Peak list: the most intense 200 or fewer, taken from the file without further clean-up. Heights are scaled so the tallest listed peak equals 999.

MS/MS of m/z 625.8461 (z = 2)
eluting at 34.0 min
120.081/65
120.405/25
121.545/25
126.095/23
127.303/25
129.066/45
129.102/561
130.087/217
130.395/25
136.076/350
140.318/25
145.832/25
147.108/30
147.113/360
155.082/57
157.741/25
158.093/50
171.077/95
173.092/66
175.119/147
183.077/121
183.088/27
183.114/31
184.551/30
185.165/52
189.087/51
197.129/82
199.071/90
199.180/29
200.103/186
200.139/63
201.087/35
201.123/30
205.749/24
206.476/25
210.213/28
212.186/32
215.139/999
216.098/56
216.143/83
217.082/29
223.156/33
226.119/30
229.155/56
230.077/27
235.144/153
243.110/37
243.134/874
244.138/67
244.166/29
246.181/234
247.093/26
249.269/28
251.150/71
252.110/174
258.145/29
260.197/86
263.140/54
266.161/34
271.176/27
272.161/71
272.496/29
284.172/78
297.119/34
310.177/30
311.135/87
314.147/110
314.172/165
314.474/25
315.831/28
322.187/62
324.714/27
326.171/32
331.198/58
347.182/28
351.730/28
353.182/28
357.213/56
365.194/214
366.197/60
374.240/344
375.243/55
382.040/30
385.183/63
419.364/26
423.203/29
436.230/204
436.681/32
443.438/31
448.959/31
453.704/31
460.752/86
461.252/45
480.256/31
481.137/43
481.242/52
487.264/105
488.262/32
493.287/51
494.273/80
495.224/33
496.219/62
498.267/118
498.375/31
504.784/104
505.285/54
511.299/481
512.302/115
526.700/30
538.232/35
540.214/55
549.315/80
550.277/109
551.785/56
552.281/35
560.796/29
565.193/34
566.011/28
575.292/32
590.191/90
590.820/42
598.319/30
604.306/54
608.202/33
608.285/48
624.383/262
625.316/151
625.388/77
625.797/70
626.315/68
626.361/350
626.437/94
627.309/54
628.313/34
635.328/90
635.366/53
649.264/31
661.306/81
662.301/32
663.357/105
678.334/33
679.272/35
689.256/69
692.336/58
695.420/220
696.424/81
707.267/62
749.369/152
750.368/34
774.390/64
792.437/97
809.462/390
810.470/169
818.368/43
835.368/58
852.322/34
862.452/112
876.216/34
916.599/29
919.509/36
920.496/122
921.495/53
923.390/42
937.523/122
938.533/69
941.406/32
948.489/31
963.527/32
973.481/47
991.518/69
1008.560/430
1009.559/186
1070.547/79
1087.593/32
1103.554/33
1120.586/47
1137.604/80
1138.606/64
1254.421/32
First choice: LEAQNALHNIK, near certain
Modified residues: none
Molecular formula: C54H91N17O17
Backbone bonds with an ion: 9 of 10
Measured neutral mass: 1249.678 Da
Annotation: a2 at 215.139, b2 at 243.134, y1-H2O at 129.102, y4 at 511.299, y9 at 1008.560, y7 at 809.462, y1 at 147.113, y3 at 374.240, y6 at 695.420, y1-NH3 at 130.087, internal-LHN at 365.194, internal-NALH at 436.230, y9 isotope at 1009.559, internal-AQ at 200.103, internal-HN at 252.110, y7 isotope at 810.470, b3 at 314.172, y8-NH3 at 920.496, y8 at 937.523, internal-EA-H2O at 183.077, y4 isotope at 512.302, internal-AQN at 314.147, y9++ at 504.784, y7-NH3 at 792.437, y2 at 260.197, y8-NH3++ at 460.752, a2 isotope at 216.143, y6 isotope at 696.424, y4-NH3 at 494.273, y10 at 1137.604, internal-LH at 251.150, y8 isotope at 938.533, b2 isotope at 244.138, internal-EA-CO at 173.092, y10 isotope at 1138.606, internal-AQNA at 385.183, internal-ALH at 322.187, internal-LHN isotope at 366.197, y3-NH3 at 357.213, y3 isotope at 375.243, y9++ isotope at 505.285, y8-NH3 isotope at 921.495, y4-H2O at 493.287, b9-H2O at 973.481, y10-NH3 at 1120.586, y8-NH3++ isotope at 461.252, internal-QN at 243.110, internal-EA at 201.087, internal-LH-CO at 223.156, y10-NH3++ at 560.796

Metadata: The sample analysed here came from Homo sapiens. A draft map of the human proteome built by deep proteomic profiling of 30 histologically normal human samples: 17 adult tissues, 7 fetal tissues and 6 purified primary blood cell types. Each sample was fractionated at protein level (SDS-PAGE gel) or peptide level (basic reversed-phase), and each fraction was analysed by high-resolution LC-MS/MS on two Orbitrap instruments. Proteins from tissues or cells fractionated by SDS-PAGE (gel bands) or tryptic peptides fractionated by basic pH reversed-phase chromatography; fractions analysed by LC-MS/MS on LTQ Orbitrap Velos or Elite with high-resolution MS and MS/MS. Experimental condition: clinical group: histologically normal; time: adult; material: CD4+ T cells; extract: basic reversed-phase peptide fractionation; method: basic reversed-phase fractionation, LTQ Orbitrap Elite; fraction: 04. Precursors were fragmented using HCD.